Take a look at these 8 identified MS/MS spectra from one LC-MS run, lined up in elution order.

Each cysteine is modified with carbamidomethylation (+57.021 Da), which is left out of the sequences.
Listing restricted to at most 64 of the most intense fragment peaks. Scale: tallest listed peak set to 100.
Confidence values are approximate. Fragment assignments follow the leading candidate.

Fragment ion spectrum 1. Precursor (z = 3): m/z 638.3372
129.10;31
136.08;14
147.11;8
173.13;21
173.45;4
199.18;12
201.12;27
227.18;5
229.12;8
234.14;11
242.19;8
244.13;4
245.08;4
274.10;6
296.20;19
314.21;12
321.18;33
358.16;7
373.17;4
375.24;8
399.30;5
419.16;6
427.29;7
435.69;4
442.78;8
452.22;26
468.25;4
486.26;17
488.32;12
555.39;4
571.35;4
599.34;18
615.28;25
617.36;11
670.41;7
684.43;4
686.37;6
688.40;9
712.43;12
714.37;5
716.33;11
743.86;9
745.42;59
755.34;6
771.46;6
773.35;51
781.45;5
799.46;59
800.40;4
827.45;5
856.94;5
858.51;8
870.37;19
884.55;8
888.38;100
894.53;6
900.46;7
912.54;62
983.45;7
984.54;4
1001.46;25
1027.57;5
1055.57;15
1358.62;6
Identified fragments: {"y1+ +K": 147.11, "y2+ +S": 234.14, "y3+ +S": 321.18, "y4+ +M": 452.22, "y5+ +Y": 615.28, "y6+ +T": 716.33, "y7+ +G": 773.35, "y8+ +D": 888.38, "y9+ +I": 1001.46, "y12+ +DEI": 1358.62, "y13++ +K": 743.86, "y14++ +L": 800.40, "y15++ +L": 856.94, "y16++ +S": 900.46, "b2+ +LS": 201.12, "b3+ +L": 314.21, "b4+ +L": 427.29, "b5+ +K": 555.39, "b6+ +D": 670.41, "b7+ +E": 799.46, "b8+ +I": 912.54, "b11++ +IDG": 599.34, "y1-H2O+": 129.10, "y7-H2O+": 755.34, "y8-H2O+": 870.37, "y8-H2O++": 435.69, "y9-H2O+": 983.45, "b3-H2O+": 296.20, "b7-H2O+": 781.45, "b8-H2O+": 894.53, "a2+": 173.13, "a4+": 399.30, "a7+": 771.46, "a8+": 884.55, "internal-LL-CO": 199.18, "internal-LL": 227.18, "internal-ID": 229.12, "internal-KD": 244.13, "internal-DE": 245.08, "internal-DGT": 274.10, "internal-DEI": 358.16, "internal-KDE": 373.17, "internal-LKDE": 486.26, "imm Y": 136.08}
ID: LSLLKDEIIDGTYMSSK
Est. probability: 0.99
Not ruled out: none
PTMs: none
Molecular formula: C84H141N19O29S
Error: +1.8 ppm
Explained intensity: 79%
Cleavages seen: 16 of 16
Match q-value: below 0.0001
Species: Sulfurospirillum multivorans
Likely interfering peptide: IKLNLTGDEAIGAEIVTR (3+), giving b2+ 242.19, y3+ 375.24, y4+ 488.32, y5+ 617.36, y6+ 688.40, y7+ 745.42, y8+ 858.51, b9+ 984.54, b10+ 1055.57

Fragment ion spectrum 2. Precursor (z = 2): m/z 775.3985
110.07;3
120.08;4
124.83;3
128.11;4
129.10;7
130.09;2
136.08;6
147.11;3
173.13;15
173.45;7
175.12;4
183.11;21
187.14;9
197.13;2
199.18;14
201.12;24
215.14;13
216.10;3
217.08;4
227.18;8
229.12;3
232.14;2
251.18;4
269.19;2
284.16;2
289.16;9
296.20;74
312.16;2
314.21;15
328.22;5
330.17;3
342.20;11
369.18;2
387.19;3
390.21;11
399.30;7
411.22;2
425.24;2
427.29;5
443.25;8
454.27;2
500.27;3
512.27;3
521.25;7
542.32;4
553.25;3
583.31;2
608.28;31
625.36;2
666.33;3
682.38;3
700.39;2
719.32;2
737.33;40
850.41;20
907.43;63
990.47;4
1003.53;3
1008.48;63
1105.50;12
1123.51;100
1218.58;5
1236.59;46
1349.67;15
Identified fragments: {"y1+ +R": 175.12, "y2+ +G": 232.14, "y3+ +G": 289.16, "y4+ +T": 390.21, "y5+ +M": 521.25, "y6+ +S": 608.28, "y7+ +E": 737.33, "y8+ +L": 850.41, "y9+ +G": 907.43, "y10+ +T": 1008.48, "y11+ +D": 1123.51, "y12+ +L": 1236.59, "y13+ +L": 1349.67, "b2+ +VT": 201.12, "b3+ +L": 314.21, "b4+ +L": 427.29, "b5+ +D": 542.32, "b7+ +TG": 700.39, "y7-H2O+": 719.32, "y10-H2O+": 990.47, "y11-H2O+": 1105.50, "y11-H2O++": 553.25, "y12-H2O+": 1218.58, "y13-H2O++": 666.33, "b2-H2O+": 183.11, "b3-H2O+": 296.20, "b6-H2O+": 625.36, "b7-H2O+": 682.38, "a2+": 173.13, "a4+": 399.30, "internal-TL-CO": 187.14, "internal-TL-H2O": 197.13, "internal-LL-CO": 199.18, "internal-TL": 215.14, "internal-TGG": 216.10, "internal-DT": 217.08, "internal-LL": 227.18, "internal-LD": 229.12, "internal-LDT-H2O": 312.16, "internal-TLL": 328.22, "internal-LDT": 330.17, "internal-LLD": 342.20, "internal-LDTG": 387.19, "internal-TLLD": 443.25}
ID: VTLLDTGLESMTGGR
Est. probability: 0.99
Not ruled out: none
PTMs: none
Molecular formula: C64H112N18O24S
Error: +0.4 ppm
Explained intensity: 91%
Cleavages seen: 13 of 14
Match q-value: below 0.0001
Species: Sulfurospirillum multivorans

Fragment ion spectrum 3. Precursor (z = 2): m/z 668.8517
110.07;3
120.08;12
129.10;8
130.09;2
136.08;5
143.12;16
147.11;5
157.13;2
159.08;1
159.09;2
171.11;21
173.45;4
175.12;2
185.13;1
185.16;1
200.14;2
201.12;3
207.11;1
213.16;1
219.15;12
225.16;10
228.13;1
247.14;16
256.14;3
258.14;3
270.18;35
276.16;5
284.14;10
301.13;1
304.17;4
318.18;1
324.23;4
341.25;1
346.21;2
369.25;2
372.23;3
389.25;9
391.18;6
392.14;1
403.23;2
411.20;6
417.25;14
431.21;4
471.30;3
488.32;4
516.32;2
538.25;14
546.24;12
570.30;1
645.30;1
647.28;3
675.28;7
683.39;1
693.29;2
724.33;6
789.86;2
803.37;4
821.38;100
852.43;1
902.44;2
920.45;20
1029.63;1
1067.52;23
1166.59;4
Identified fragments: {"y1+ +K": 147.11, "y2+ +E": 276.16, "y3+ +D": 391.18, "y4+ +F": 538.25, "y5+ +W": 724.33, "y6+ +P": 821.38, "y6++": 411.20, "y7+ +V": 920.45, "y8+ +F": 1067.52, "y9+ +V": 1166.59, "b2+ +GL": 171.11, "b3+ +V": 270.18, "b4+ +F": 417.25, "b5+ +V": 516.32, "y1-H2O+": 129.10, "y1-NH3+": 130.09, "y2-H2O+": 258.14, "y6-H2O+": 803.37, "y7-H2O+": 902.44, "a2+": 143.12, "a4+": 389.25, "a5+": 488.32, "internal-LV-CO": 185.16, "internal-LV": 213.16, "internal-VF-CO": 219.15, "internal-VF": 247.14, "internal-PW-CO": 256.14, "internal-PW": 284.14, "internal-VFV": 346.21, "internal-FDE": 392.14, "internal-PWF": 431.21, "internal-PWFD": 546.24, "internal-PWFDE": 675.28, "imm F": 120.08, "imm W": 159.09}
ID: GLVFVPWFDEK
Est. probability: 0.99
Not ruled out: none
PTMs: none
Molecular formula: C67H93N13O16
Error: +1.9 ppm
Explained intensity: 85%
Cleavages seen: 9 of 10
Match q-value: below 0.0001

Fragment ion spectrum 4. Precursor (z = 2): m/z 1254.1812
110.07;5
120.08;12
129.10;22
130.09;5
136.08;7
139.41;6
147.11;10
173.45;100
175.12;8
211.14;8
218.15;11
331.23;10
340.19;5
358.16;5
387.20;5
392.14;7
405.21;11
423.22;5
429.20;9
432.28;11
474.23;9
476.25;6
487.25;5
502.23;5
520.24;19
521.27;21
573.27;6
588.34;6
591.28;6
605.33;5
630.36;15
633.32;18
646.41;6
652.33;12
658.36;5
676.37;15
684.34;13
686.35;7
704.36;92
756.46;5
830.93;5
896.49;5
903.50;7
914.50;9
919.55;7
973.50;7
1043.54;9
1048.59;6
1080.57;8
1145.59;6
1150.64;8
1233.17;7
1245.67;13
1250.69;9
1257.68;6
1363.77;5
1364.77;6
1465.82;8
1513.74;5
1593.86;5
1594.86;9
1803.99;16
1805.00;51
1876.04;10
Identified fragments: {"y1+ +K": 147.11, "y2+ +A": 218.15, "y3+ +L": 331.23, "y4+ +T": 432.28, "y6+ +TL": 646.41, "y9+ +ATT": 919.55, "y10+ +E": 1048.59, "y12+ +TT": 1250.69, "y13+ +L": 1363.77, "y15+ +ET": 1593.86, "y17+ +PI": 1803.99, "b3+ +KFE": 405.21, "b4+ +D": 520.24, "b5+ +L": 633.32, "b6+ +A": 704.36, "b8+ +PI": 914.50, "b9+ +E": 1043.54, "b11+ +TL": 1257.68, "y1-H2O+": 129.10, "y1-NH3+": 130.09, "b3-H2O+": 387.20, "b4-H2O+": 502.23, "b6-H2O+": 686.35, "b8-H2O+": 896.49, "a5+": 605.33, "a6+": 676.37, "precursor-NH3++": 1245.67, "internal-PI": 211.14, "internal-PIE": 340.19, "internal-EDL": 358.16, "internal-FED": 392.14, "internal-EDLA": 429.20, "imm F": 120.08, "y13+ isotope": 1364.77, "y15+ isotope": 1594.86}
ID: KFEDLAPIETLTTEATTTLTLAK
Est. probability: 0.99
Not ruled out: none
PTMs: none
Molecular formula: C112H187N25O39
Error: +2.4 ppm
Explained intensity: 53%
Cleavages seen: 15 of 22
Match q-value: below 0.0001
Species: Sulfurospirillum multivorans

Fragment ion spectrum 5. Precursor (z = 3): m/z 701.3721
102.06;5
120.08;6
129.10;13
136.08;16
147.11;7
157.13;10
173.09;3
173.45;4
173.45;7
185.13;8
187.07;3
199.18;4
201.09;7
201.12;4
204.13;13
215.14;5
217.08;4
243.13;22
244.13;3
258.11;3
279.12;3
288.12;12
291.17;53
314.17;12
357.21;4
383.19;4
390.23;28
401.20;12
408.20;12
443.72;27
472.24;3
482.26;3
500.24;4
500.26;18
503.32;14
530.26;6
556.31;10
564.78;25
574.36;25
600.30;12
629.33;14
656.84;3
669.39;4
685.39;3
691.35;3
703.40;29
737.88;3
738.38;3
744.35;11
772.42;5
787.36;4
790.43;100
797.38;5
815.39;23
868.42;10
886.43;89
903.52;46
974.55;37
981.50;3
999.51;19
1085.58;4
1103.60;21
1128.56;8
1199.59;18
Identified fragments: {"y1+ +K": 147.11, "y2+ +G": 204.13, "y3+ +S": 291.17, "y4+ +V": 390.23, "y5+ +L": 503.32, "y6+ +A": 574.36, "y7+ +E": 703.40, "y8+ +S": 790.43, "y9+ +I": 903.52, "y10+ +A": 974.55, "y11+ +E": 1103.60, "b5+": 530.26, "b6+ +V": 629.33, "b7+ +D": 744.35, "b8+ +A": 815.39, "b8++": 408.20, "b9+ +A": 886.43, "b9++": 443.72, "b10+ +L": 999.51, "b10++": 500.26, "b11+ +E": 1128.56, "b11++": 564.78, "b12+ +A": 1199.59, "b12++": 600.30, "b13++ +I": 656.84, "y1-H2O+": 129.10, "y7-H2O+": 685.39, "y8-H2O+": 772.42, "y11-H2O+": 1085.58, "b8-H2O+": 797.38, "b9-H2O+": 868.42, "b10-H2O+": 981.50, "b14-H2O++": 691.35, "internal-AL-CO": 157.13, "internal-EA-CO": 173.09, "internal-AL": 185.13, "internal-DA": 187.07, "internal-EA": 201.09, "internal-IS": 201.12, "internal-LE-CO": 215.14, "internal-SE": 217.08, "internal-LE": 243.13, "internal-VSG": 244.13, "internal-DAA": 258.11, "internal-SEA": 288.12, "internal-ALE": 314.17, "internal-LVSG": 357.21, "internal-EAIS": 401.20, "imm E": 102.06}
ID: DSQKAVDAALEAISEALVSGK
Est. probability: 0.99
Not ruled out: none
PTMs: none
Molecular formula: C89H152N24O34
Error: +2.0 ppm
Explained intensity: 91%
Cleavages seen: 16 of 20
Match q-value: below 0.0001
Species: Sulfurospirillum multivorans

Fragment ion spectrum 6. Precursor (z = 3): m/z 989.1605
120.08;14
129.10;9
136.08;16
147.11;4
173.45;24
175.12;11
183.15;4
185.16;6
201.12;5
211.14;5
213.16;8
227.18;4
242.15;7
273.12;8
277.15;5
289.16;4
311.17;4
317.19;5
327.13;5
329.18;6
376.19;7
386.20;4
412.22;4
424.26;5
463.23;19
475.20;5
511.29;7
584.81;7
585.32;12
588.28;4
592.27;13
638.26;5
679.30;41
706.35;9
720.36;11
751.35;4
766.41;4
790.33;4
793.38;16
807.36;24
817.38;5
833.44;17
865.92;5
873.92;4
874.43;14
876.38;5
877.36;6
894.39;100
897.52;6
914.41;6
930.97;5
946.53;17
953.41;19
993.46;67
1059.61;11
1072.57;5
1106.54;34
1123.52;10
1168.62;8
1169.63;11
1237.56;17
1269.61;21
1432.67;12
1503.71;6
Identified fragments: {"y1+ +R": 175.12, "y2+ +N": 289.16, "y3+ +S": 376.19, "y4+ +S": 463.23, "y5+ +E": 592.27, "y6+ +S": 679.30, "y7+ +Q": 807.36, "y8+ +S": 894.39, "y9+ +V": 993.46, "y10+ +L": 1106.54, "y11+ +Y": 1269.61, "y12+ +Y": 1432.67, "y13+ +A": 1503.71, "b2+ +LS": 201.12, "b6+": 720.36, "b7+ +L": 833.44, "b8+ +L": 946.53, "b9+ +L": 1059.61, "y7-NH3+": 790.33, "y8-H2O+": 876.38, "y8-NH3+": 877.36, "internal-LV-CO": 185.16, "internal-LV": 213.16, "internal-LL": 227.18, "internal-SGQ": 273.12, "internal-YL": 277.15, "internal-YY": 327.13, "internal-LSGQ": 386.20, "imm F": 120.08, "imm Y": 136.08}
ID: LSKEDFLLLSGQMAYYLVSQSESSNR
Est. probability: 0.99
Not ruled out: none
PTMs: none
Molecular formula: C130H205N33O44S
Error: +1.9 ppm
Explained intensity: 66%
Cleavages seen: 18 of 25
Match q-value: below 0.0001
Species: Sulfurospirillum multivorans

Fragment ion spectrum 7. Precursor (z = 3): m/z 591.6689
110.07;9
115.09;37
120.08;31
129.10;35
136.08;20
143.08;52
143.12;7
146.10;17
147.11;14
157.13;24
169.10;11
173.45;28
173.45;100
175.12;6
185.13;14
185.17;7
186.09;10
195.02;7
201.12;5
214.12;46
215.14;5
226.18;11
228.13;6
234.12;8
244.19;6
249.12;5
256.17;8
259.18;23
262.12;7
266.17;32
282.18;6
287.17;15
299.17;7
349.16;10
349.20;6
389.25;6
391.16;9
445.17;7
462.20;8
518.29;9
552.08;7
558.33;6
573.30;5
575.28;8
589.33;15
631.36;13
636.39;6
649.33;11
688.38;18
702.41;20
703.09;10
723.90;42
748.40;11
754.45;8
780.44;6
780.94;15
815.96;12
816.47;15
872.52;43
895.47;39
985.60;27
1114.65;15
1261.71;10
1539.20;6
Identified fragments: {"y1+ +K": 147.11, "y3+ +NK": 389.25, "y4+ +E": 518.29, "y5+ +A": 589.33, "y6+ +L": 702.41, "y8+ +GL": 872.52, "y9+ +L": 985.60, "y10+ +E": 1114.65, "y11+ +F": 1261.71, "y11++": 631.36, "y12++ +N": 688.38, "y13++ +A": 723.90, "y14++ +L": 780.44, "y15++ +A": 815.96, "b2+ +AA": 143.08, "b3+ +A": 214.12, "y1-H2O+": 129.10, "a2+": 115.09, "internal-AAL": 256.17, "internal-LAN": 299.17, "internal-NFE": 391.16, "internal-ANFE": 462.20, "imm F": 120.08, "y15++ isotope": 816.47}
ID: AAALANFELGLLAENKK
Est. probability: 0.99
Not ruled out: none
PTMs: none
Molecular formula: C80H133N21O24
Error: +0.9 ppm
Explained intensity: 48%
Cleavages seen: 13 of 16
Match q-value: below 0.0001
Species: Sulfurospirillum multivorans

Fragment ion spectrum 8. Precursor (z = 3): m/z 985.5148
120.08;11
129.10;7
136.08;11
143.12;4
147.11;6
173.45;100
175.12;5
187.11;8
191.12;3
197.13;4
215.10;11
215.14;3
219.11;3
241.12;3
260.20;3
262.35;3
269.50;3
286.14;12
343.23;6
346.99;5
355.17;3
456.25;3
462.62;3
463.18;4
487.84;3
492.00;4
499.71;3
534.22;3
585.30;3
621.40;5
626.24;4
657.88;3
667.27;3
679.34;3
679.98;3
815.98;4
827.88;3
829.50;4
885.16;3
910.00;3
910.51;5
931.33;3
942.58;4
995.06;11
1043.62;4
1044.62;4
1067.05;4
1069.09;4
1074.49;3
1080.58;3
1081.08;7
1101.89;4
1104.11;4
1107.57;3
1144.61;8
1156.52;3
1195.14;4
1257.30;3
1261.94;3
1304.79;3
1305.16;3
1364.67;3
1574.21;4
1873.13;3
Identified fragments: {"y1+ +K": 147.11, "y2+ +I": 260.20, "y5+ +TFL": 621.40, "y7+ +AH": 829.50, "y8+ +L": 942.58, "y9+ +T": 1043.62, "y16++": 910.00, "y18++ +GI": 995.06, "y20++ +AF": 1104.11, "b2+ +DV": 215.10, "b3+ +A": 286.14, "y1-H2O+": 129.10, "a2+": 187.11, "internal-AFED": 463.18, "imm F": 120.08, "y16++ isotope": 910.51, "y9+ isotope": 1044.62}
ID: DVAFEDAAFGIGSIEEFLTLAHTFLIK
Est. probability: 0.90
Not ruled out: none
PTMs: none
Molecular formula: C139H208N30O41
Error: +3.8 ppm
Explained intensity: 28%
Cleavages seen: 11 of 26
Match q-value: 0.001
Species: Sulfurospirillum multivorans

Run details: Species listed for the study: Sulfurospirillum multivorans and Sulfurospirillum cavolei NBRC 109482. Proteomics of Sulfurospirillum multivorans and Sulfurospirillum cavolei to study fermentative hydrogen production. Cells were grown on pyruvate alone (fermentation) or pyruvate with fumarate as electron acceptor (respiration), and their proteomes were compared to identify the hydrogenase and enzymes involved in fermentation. Sample conditions: material: cells; extract: crude extract, short SDS gel cleanup. The proteins had been digested by trypsin. Precursors were fragmented using HCD; instrument: Orbitrap Fusion.